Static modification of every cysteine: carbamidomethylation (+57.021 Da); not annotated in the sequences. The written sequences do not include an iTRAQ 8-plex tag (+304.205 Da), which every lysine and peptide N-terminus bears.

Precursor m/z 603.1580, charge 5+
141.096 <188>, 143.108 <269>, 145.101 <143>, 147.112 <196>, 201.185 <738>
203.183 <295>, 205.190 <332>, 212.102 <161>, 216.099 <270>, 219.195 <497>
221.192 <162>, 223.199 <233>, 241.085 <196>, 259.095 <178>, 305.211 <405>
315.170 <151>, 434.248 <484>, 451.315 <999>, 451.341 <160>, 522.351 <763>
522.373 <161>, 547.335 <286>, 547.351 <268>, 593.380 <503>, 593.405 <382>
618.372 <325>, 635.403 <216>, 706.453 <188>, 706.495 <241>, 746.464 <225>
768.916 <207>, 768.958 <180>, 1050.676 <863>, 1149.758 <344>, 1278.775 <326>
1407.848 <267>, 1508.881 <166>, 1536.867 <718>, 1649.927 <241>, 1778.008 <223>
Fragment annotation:
451.315,y1+ +K
522.351,y2+ +A
593.380,y3+ +A
434.248,b1+ +E
547.335,b2+ +L
618.372,b3+ +A
1050.676,b4+ +K
1149.758,b5+ +V
1278.775,b6+ +E
1407.848,b7+ +E
1536.867,b8+ +E
1649.927,b9+ +I
1778.008,b10+ +Q
305.211,cleaved tag
Proposed sequence: ELAKVEEEIQTLSQVLAAK
Reliability: firm, 99%
Other candidates: none found
Modified residues: only the fixed ones | Precursor mass error: -4.8 ppm | Species: Felis catus

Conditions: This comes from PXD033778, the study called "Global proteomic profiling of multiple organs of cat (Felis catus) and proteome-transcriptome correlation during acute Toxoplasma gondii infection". This sample is of Felis catus origin. The digestion used trypsin. Instrument | TripleTOF 5600.